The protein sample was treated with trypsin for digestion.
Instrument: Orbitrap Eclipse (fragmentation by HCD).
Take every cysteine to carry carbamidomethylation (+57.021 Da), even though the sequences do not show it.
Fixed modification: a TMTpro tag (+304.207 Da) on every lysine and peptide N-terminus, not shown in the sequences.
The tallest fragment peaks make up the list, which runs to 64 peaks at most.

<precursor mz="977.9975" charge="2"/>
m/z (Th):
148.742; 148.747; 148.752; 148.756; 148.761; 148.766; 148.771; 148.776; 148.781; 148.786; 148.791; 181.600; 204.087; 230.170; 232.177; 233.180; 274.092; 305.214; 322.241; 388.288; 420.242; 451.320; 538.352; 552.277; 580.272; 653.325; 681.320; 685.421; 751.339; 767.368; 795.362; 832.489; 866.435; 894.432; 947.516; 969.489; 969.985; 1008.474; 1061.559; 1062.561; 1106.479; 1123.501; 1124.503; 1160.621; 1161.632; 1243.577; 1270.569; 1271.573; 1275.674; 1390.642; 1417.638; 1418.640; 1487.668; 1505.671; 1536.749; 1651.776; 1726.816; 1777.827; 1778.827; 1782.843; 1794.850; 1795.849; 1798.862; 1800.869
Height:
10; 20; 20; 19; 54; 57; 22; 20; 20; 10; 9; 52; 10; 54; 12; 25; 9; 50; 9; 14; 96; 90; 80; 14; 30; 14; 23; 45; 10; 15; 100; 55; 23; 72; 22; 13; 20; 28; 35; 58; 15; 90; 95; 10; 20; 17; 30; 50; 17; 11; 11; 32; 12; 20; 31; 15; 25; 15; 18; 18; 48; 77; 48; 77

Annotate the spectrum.
451.320: y1 +K | 538.352: y2 +S | 685.421: y3 +F | 832.489: y4 +F | 947.516: y5 +D | 1061.559: y6 +N | 1160.621: y7 +V | 420.242: b1 +D | 580.272: b2 +C | 681.320: b3 +T | 795.362: b4 +N | 894.432: b5 +V | 1008.474: b6 +N | 1123.501: b7 +D | 1270.569: b8 +F | 1417.638: b9 +F | 1106.479: b7-NH3 | 552.277: a2 | 653.325: a3 | 767.368: a4 | 866.435: a5 | 969.489: precursor-NH3++ | 305.214: cleaved tag | 969.985: precursor-NH3++ isotope | 1124.503: b7 isotope

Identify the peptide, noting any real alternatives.
DCTNVNDFFSK (prob. 99%)

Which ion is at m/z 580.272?
The identity of the m/z 580.272 peak is b2: the first 2 residues (DC), charge 1+.